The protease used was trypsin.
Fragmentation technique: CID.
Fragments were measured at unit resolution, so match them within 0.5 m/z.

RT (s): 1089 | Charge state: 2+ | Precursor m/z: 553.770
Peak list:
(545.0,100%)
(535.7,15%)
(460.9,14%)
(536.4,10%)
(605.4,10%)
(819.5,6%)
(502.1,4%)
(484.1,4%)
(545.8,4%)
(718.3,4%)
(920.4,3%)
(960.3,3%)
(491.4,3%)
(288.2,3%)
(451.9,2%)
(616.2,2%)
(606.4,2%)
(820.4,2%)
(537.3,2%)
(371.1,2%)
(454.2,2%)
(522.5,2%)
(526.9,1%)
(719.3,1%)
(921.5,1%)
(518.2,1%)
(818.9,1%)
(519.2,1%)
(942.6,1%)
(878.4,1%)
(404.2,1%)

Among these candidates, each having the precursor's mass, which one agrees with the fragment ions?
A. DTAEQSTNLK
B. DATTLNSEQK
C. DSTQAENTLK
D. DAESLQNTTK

B
Ion types: b and y; matched: 4 for A, 11 for B, 1 for C and 3 for D.

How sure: secure
Annotated peaks:
prec-H2O 2+	545.0
y8 2+	460.9
y5	605.4
y7	819.5
b5	502.1
b5-H2O	484.1
y6	718.3
y8	920.4
b9	960.3
y4	491.4
b3	288.2
y8-H2O 2+	451.9
b6	616.2
y5 iso1	606.4
y7 iso1	820.4
y6 iso1	719.3
y8 iso1	921.5
y3	404.2